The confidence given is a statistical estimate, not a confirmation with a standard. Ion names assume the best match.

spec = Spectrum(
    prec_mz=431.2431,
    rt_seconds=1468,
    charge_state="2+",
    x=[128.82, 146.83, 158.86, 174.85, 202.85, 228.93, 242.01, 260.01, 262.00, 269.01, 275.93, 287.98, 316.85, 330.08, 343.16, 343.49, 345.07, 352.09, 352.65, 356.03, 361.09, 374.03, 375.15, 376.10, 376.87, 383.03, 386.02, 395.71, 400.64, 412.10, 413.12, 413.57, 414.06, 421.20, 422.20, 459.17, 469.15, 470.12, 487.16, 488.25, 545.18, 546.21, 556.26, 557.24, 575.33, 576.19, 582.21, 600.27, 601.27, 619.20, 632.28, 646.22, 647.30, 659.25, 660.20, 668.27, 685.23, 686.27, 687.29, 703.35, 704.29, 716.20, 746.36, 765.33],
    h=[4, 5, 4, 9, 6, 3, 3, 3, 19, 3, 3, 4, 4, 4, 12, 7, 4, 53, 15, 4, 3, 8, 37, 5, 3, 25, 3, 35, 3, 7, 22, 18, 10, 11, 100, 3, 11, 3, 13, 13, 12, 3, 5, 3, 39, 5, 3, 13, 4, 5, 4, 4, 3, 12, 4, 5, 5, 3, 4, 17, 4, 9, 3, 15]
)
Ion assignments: y2 (262.00), y3 (375.15), y4 (488.25), y5 (575.33), y6 (703.35), y6++ (352.09), y7++ (395.71), b4 (374.03), b5 (487.16), b6 (600.27), b7 (687.29), y6-H2O (685.23), y6-H2O++ (343.16), b3-H2O (269.01), b4-H2O (356.03), b5-H2O (469.15), b6-H2O (582.21), a5 (459.17), a7 (659.25), precursor-H2O++ (422.20), y3 isotope (376.10), y5 isotope (576.19), b6 isotope (601.27), y6 isotope (704.29)
Match: ASQSLLSR
How sure: 0.99
Close rivals: nothing close
Elemental formula: C35H64N12O13
Monoisotopic mass: 860.4716 Da
Mass error: +0.1 ppm
Explained intensity: 62%
Bonds covered: 7 of 7

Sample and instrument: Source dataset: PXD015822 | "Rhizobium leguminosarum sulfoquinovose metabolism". The biological source of the sample is Rhizobium cf. leguminosarum. Recorded for this sample: material: whole cell lysate; treatment: sulfoquinovose. The digesting enzyme was trypsin. Setup: LTQ Orbitrap Elite, CID. The fragment scans are low resolution (about ±0.5 m/z).